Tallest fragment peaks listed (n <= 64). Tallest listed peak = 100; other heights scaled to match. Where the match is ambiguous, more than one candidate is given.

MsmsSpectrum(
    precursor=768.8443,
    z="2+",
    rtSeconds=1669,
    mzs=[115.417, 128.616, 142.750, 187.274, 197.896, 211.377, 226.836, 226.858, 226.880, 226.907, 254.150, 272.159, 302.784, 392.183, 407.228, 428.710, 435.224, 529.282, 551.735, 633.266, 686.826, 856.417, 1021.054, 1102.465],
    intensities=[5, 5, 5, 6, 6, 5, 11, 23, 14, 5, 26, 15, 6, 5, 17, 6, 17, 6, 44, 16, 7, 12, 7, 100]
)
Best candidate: ASLYPC[Methylthio]PETPQER
Confidence: 90%
Next best: none found
Modifications: methylthio (MMTS) blocking on C6
Formula: C65H101N17O22S2
Calculated monoisotopic mass: 1535.6748 Da
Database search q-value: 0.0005
Species: Homo sapiens
Neutral mass: 1535.674 Da
Identified fragments:
- 254.15: b3-H2O
- 272.16: b3
- 407.23: a4
- 428.71: y7++
- 435.22: b4
- 551.74: y9++
- 633.27: y10++
- 856.42: y7
- 1102.47: y9

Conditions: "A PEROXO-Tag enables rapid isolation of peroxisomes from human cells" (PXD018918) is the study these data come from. The sample material stems from Homo sapiens. The sample: strain: HEK293T; material: peroxisome immunoprecipitate; extract: anti-HA immunoprecipitation (PEROXO-IP); pool: Control-PEROXO and HA-PEROXO cells combined, high pH fractionated. Enzyme used for proteolysis: trypsin. Acquisition details: instrument Q Exactive HF-X, fragmentation HCD.